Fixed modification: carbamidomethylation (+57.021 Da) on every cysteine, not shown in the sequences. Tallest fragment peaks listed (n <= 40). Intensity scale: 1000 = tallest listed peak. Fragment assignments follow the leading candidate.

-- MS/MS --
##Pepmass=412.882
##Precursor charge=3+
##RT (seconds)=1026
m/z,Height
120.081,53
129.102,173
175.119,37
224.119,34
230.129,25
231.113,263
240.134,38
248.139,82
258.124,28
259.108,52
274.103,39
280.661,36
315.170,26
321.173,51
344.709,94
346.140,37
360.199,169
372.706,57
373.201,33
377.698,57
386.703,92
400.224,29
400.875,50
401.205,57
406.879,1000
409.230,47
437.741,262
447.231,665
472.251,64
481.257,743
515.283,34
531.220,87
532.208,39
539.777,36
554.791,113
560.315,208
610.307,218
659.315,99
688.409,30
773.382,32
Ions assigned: 120.08 F immonium, 175.12 y1+, 224.12 y4++, 248.14 a2+, 258.12 b2-H2O+, 259.11 b2-NH3+, 274.10 int SGE, 280.66 y5++, 321.17 y9+++, 344.71 y6++, 346.14 b3-NH3+, 360.20 y3+, 386.70 b7-H2O++, 400.22 y7-H2O++, 406.88 precursor-H2O+++, 409.23 y7++, 437.74 y8++, 447.23 y4+, 472.25 y9-H2O++, 481.26 y9++, 531.22 b5-H2O+, 532.21 b5-NH3+, 554.79 y10++, 560.32 y5+, 659.32 b6-H2O+, 688.41 y6+, 773.38 b7-NH3+
Suggested sequence: QFSGEKISGQR
Confidence: 0.99
Mods: none
Molecular formula: C52H85N17O18
Monoisotopic mass: 1235.6258 Da
Explained intensity: 80%
Neutral mass: 1235.624 Da
Residues the ladder does not order: G9-Q10

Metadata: The sample: run type: standard. Fragmentation was done with HCD. Origin: chemical peptide synthesis.